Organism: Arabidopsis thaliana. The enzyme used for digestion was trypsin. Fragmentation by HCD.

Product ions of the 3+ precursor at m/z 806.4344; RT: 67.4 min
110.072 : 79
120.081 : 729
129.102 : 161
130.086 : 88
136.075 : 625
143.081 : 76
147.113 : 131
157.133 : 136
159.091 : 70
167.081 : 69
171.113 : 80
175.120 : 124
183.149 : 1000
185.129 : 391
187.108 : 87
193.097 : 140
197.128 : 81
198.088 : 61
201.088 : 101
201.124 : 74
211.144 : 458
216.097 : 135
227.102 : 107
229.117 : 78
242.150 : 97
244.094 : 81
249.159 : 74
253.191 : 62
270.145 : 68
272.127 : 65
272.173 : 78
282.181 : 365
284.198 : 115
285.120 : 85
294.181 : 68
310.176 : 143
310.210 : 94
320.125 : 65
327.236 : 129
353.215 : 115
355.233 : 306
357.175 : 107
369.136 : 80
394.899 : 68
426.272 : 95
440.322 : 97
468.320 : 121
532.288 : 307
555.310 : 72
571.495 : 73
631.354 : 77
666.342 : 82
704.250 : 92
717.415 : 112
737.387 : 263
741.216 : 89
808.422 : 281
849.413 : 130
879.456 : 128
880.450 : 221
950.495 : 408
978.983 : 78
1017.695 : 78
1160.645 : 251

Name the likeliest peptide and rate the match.
LALGLAESVSQSTPIAAAANELYK
P(correct): 0.99

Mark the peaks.
129.102 y1-H2O | 130.086 y1-NH3 | 136.075 Y immonium | 147.113 y1 | 157.133 a2 | 185.129 b2 | 242.150 int(ALG) | 282.181 int(PIA) | 284.198 int(LGL) | 310.176 y2 | 355.233 b4 | 357.175 int(NEL) | 440.322 a5 | 468.320 b5 | 532.288 y10++ | 631.354 y12++ | 666.342 y5 | 737.387 y6 | 808.422 y7 | 879.456 y8 | 950.495 y9 | 1160.645 y11

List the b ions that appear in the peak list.
b2, b4 and b5.